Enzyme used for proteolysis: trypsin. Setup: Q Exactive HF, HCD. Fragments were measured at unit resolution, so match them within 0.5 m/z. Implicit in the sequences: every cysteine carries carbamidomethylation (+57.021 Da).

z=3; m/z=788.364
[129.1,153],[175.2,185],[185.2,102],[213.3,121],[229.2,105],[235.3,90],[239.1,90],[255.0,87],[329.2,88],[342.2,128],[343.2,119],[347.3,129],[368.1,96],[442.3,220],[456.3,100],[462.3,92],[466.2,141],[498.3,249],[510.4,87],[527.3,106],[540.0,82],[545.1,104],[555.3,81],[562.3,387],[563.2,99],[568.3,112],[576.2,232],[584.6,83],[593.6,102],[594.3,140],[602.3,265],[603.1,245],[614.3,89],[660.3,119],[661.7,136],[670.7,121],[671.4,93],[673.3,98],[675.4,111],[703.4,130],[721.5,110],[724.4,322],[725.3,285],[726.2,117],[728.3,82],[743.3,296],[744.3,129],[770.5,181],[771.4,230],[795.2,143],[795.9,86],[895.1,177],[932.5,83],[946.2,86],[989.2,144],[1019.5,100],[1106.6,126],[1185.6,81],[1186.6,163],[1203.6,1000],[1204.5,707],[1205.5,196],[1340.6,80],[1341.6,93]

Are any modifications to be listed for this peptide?
No modifications to list.

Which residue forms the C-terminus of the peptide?
Arginine (R)

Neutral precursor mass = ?
From (m/z − 1.00728) × 3 we get 2362.070 Da.

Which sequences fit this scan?
AGGNSSTSIFTHPSSSGGHQGPHR - 99%

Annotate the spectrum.
y1: 175.2
y4: 466.2
y5: 594.3
y9: 932.5
y10: 1019.5
y10++: 510.4
y11: 1106.6
y12: 1203.6
y12++: 602.3
y13: 1340.6
y13++: 670.7
y14++: 721.5
y15++: 795.2
y16+++: 568.3
y17++: 895.1
y19++: 989.2
b2: 129.1
b14++: 673.3
y12-H2O: 1185.6
y12-NH3: 1186.6
b6-H2O: 456.3
b23-H2O+++: 724.4
y12 M+1: 1204.5

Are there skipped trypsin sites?
Missed sites: 0.

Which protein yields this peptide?
Zinc finger SWIM domain-containing protein 8 (ZSWIM8, A7E2V4), residues 1252 to 1275.

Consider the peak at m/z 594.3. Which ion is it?
The annotation at m/z 594.3 is y5, which stands for the last 5 residues (QGPHR), charge 1+.